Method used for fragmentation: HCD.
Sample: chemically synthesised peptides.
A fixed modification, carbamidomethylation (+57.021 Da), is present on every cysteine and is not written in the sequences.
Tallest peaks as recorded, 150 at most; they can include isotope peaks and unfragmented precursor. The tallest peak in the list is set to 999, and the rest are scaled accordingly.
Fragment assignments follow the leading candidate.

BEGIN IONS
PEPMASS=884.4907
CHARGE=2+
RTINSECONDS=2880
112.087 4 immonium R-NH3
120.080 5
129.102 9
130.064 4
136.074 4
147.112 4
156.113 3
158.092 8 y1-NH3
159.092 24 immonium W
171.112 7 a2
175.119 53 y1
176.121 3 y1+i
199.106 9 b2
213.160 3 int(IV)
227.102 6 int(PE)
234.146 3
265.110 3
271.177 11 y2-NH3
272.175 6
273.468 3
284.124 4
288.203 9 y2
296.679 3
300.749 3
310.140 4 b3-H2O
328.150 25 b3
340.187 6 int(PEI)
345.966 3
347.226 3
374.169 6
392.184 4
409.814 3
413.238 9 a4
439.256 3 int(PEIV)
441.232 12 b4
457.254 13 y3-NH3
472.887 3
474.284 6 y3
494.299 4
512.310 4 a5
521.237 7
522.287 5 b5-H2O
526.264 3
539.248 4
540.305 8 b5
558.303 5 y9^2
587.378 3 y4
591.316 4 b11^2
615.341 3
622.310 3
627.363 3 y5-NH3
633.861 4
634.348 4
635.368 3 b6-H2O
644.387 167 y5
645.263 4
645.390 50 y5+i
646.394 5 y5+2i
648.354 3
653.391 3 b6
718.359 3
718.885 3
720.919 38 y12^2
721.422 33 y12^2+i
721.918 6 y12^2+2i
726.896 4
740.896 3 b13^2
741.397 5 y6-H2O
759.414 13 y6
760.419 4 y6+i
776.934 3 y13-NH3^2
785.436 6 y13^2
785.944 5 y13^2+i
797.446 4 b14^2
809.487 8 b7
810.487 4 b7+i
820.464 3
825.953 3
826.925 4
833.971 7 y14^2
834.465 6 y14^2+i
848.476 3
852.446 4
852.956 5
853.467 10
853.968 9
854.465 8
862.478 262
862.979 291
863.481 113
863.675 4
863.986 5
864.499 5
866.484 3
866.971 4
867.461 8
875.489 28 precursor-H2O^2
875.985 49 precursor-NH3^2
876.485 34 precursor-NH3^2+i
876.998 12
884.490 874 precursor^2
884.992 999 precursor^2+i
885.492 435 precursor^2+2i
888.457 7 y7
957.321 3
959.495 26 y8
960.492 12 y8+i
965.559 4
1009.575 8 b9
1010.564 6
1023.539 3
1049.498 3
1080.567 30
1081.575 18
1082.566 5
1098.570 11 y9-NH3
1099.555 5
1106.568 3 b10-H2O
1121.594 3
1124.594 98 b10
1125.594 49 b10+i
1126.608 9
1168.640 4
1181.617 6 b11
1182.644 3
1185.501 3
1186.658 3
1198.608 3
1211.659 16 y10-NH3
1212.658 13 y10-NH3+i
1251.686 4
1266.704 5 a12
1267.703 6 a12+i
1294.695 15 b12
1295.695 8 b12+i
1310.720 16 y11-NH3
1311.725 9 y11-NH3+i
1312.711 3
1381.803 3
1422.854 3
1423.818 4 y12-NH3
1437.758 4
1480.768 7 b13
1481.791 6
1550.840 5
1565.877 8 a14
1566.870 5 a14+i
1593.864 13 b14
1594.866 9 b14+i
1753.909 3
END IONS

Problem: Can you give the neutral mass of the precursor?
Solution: With 1.00728 as the proton mass, (m/z − 1.00728) × 2 = 1766.967 Da.

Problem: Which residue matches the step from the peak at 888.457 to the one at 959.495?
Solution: Delta = 71.038; match: alanine (A) (residue mass 71.037).

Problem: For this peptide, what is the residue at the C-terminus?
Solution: R (arginine).

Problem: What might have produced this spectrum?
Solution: TPEIVLRAEDGLWLR, probability 0.99